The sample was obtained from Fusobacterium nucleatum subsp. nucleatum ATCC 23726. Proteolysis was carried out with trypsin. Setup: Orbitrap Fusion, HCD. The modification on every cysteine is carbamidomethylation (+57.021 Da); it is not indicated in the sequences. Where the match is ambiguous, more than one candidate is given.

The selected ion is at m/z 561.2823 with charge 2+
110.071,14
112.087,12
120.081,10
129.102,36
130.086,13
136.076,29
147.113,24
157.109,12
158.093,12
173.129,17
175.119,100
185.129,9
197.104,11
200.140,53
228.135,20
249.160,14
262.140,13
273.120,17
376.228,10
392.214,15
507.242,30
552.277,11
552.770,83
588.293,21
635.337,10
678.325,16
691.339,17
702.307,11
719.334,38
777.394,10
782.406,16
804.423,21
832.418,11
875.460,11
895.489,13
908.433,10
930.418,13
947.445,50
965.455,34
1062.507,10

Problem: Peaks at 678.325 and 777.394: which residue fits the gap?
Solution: Spacing 99.069 -> valine (V), residue mass 99.068.

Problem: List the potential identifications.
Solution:
#1 RGMVSGMIDR [0.99]

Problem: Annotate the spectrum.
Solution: 175.119 y(1), 552.770 prec-17^2, 947.445 b(9), 719.334 b(7), 965.455 y(9), 588.293 b(6), 804.423 a(8), 691.339 a(7), 273.120 y(2)-17, 678.325 y(6), 930.418 b(9)-17, 157.109 y(1)-18, 112.087 imm(R-17), 158.093 y(1)-17, 702.307 b(7)-17, 832.418 b(8), 197.104 b(2)-17, 552.277 prec-18^2, 777.394 y(7), 908.433 y(8)
Probably mixed in: NIIFKDGSTK, 2+, precursor 561.81. Ions: 147.113 y(1), 228.135 b(2), 392.214 y(4), 507.242 y(5), 635.337 y(6), 782.406 y(7), 875.460 b(8), 895.489 y(8)